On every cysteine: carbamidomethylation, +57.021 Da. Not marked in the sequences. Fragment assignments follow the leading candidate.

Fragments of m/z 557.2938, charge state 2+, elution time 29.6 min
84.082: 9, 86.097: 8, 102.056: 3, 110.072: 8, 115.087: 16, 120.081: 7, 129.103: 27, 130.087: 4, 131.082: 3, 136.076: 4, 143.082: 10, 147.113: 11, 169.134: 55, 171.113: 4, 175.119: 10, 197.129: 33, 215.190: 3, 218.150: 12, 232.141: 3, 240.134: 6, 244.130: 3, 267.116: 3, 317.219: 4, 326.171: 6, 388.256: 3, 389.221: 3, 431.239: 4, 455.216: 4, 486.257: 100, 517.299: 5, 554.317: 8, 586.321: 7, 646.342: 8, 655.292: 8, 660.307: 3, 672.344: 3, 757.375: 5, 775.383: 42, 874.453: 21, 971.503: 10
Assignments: 147.113 -> y1 | 218.150 -> y2 | 317.219 -> y3 | 388.256 -> y4 | 517.299 -> y5 | 646.342 -> y6 | 775.383 -> y7 | 874.453 -> y8 | 971.503 -> y9 | 486.257 -> y9^2 | 143.082 -> b2 | 240.134 -> b3 | 129.103 -> y1-H2O | 130.087 -> y1-NH3 | 757.375 -> y7-H2O | 115.087 -> a2 | 169.134 -> internal-PV-CO | 171.113 -> internal-AV | 197.129 -> internal-PV | 326.171 -> internal-PVE | 455.216 -> internal-PVEE | 655.292 -> internal-PVEEEA | 84.082 -> immonium K-NH3 | 102.056 -> immonium E
What it could be:
#1 AAPVEEEAVAK [0.99]
Calculated monoisotopic mass: 1112.5714 Da
Precursor error: +1.5 ppm
Matched intensity: 83%
Backbone bonds with an ion: 9 of 10
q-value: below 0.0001
Protein: 40S ribosomal protein S8 (Esi_0108_0022, D7FHG3)
Position in protein: 129-139
Taxon: Ectocarpus siliculosus
Measured neutral mass: 1112.573 Da
Residues the ladder does not order: none

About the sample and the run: Sampled organism(s): Ectocarpus siliculosus. Recorded for this sample: strain: Ec32; material: histones from isolated nuclei; extract: acid-extracted histones, SDS-PAGE gel band, protease digest. Enzyme used for proteolysis: trypsin. Setup: Q Exactive HF-X, HCD.